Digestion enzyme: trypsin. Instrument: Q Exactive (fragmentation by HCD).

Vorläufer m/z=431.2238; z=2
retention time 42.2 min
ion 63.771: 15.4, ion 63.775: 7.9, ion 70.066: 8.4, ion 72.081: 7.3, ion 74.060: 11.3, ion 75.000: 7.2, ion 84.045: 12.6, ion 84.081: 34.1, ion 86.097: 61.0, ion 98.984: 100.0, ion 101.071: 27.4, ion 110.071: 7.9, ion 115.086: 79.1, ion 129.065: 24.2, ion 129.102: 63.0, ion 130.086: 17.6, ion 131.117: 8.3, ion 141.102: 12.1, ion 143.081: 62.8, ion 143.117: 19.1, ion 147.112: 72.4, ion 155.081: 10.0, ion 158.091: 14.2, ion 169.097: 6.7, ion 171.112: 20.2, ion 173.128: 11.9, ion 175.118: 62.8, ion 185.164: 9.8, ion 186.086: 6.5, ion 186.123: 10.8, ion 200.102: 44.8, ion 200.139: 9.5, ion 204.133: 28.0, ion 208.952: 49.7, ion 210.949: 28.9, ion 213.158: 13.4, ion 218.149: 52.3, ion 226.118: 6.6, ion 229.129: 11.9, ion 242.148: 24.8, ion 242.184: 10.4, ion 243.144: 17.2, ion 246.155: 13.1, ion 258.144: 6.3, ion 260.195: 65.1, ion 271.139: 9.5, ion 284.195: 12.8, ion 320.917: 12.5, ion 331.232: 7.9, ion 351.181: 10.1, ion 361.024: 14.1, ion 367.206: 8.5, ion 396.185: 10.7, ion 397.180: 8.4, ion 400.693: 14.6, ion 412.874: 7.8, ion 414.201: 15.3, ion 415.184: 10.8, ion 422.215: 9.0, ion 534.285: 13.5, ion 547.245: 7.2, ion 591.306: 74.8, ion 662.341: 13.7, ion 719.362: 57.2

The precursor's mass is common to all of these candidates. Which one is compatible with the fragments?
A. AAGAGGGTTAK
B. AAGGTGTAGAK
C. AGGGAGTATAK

Chosen: A (AAGAGGGTTAK). The b and y ion matches total 9 for A, 6 for B and 4 for C.

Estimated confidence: confident, 99%
Peak labels:
74.060	immonium T
84.081	immonium K-NH3
115.086	a2
129.102	y1-H2O
130.086	y1-NH3
143.081	b2
147.112	y1
186.086	GAG internal
200.102	b3
200.139	y2-H2O
218.149	y2
243.144	a4
271.139	b4
351.181	y9-H2O^2+
422.215	parent-H2O^2+
534.285	y6
591.306	y7
662.341	y8
719.362	y9